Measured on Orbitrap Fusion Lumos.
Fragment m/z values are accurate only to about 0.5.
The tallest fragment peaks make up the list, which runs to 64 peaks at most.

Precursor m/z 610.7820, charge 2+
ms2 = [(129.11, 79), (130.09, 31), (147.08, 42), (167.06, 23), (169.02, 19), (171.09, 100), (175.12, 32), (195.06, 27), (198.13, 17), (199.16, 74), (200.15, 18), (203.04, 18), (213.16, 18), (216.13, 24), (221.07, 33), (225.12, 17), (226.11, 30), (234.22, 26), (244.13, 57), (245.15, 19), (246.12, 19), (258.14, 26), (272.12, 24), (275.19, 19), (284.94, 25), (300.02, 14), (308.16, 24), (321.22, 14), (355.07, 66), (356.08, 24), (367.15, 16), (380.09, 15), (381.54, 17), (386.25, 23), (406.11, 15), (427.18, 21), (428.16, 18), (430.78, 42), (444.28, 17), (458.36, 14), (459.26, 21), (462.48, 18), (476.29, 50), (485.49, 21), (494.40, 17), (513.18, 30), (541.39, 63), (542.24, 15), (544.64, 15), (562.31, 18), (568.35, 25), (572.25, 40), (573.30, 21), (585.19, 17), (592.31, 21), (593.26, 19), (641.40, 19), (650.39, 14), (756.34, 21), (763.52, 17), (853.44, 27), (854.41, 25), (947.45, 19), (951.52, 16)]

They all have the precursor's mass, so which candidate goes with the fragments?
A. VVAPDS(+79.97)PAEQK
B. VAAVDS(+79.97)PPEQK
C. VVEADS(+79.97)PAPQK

Option: A; peptide: VVAPDS(+79.97)PAEQK.

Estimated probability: 99%
What each peak is:
171.09: a2
129.11: y1-18
199.16: b2
476.29: y8(2+)
147.08: y1
572.25: y5
853.44: y8-98
258.14: y2-17
386.25: y3-18
756.34: y7-98
641.40: y6-98
275.19: y2
951.52: y8
367.15: b4